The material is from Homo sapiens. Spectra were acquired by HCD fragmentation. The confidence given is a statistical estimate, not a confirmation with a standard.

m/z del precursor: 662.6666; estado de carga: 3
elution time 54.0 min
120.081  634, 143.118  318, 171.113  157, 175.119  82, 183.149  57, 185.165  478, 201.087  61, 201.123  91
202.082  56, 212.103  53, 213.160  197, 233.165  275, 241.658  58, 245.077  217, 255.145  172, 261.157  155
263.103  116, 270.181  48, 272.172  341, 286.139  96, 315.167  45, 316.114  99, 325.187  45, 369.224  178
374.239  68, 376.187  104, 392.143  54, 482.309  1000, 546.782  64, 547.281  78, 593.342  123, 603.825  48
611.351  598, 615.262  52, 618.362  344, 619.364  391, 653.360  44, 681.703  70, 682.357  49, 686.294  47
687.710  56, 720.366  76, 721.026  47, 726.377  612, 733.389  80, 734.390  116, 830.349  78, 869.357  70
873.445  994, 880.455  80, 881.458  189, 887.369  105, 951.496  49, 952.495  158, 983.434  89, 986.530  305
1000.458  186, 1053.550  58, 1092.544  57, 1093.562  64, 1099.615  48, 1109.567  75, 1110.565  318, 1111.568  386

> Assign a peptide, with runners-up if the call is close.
{"GIDEAEASNLLFDEPIPR": 0.99}

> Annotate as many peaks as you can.
175.119 [y1], 272.172 [y2], 482.309 [y4], 241.658 [y4++], 611.351 [y5], 726.377 [y6], 873.445 [y7], 986.530 [y8], 1099.615 [y9], 171.113 [b2], 286.139 [b3], 615.262 [b6], 686.294 [b7], 887.369 [b9], 1000.458 [b10], 255.145 [y2-NH3], 593.342 [y5-H2O], 869.357 [b9-H2O], 983.434 [b10-NH3], 143.118 [a2], 201.087 [int(EA)], 202.082 [int(SN)], 245.077 [int(DE)], 263.103 [int(FD)], 315.167 [int(SNL)], 316.114 [int(DEA)], 376.187 [int(LFD)], 392.143 [int(FDE)], 120.081 [immonium F]

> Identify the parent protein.
Zinc finger protein 704 (ZNF704, Q6ZNC4), residues 166 to 183.